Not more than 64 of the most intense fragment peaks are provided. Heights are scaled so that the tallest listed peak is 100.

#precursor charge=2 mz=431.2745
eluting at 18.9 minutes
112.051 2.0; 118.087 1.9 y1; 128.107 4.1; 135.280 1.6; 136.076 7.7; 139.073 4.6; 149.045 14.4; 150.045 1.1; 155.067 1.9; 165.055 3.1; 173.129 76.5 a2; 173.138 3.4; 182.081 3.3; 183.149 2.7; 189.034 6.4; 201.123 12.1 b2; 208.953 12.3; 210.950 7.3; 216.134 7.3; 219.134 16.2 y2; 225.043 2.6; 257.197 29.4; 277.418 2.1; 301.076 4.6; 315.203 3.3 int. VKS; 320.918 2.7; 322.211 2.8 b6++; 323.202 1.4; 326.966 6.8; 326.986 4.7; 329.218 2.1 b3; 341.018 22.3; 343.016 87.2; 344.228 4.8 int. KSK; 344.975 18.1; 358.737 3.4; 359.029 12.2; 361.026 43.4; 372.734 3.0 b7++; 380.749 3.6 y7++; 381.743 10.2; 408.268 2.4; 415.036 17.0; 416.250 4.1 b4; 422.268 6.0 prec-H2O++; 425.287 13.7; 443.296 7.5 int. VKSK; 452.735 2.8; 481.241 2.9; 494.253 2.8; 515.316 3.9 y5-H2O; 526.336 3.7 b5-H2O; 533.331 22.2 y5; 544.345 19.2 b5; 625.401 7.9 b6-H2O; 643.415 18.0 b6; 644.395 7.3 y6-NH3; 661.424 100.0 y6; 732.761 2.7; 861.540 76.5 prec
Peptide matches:
  TVKSKVTV | very strong
Modifications: none | Molecular formula: C38H72N10O12 | Mass error: +1.5 ppm | Matched intensity: 52% | Species: Homo sapiens | Measured neutral mass: 860.534 Da | Residues whose order the peaks leave open: none

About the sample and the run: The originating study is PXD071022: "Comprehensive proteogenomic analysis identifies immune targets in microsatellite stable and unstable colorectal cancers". Source species: Homo sapiens. The sample: material: primary tumor tissue (colon); clinical group: colorectal signet ring cell carcinoma; extract: HLA class I peptides (W6/32 immunoprecipitation). Prep note: protease digestion skipped. Instrument = Orbitrap Ascend.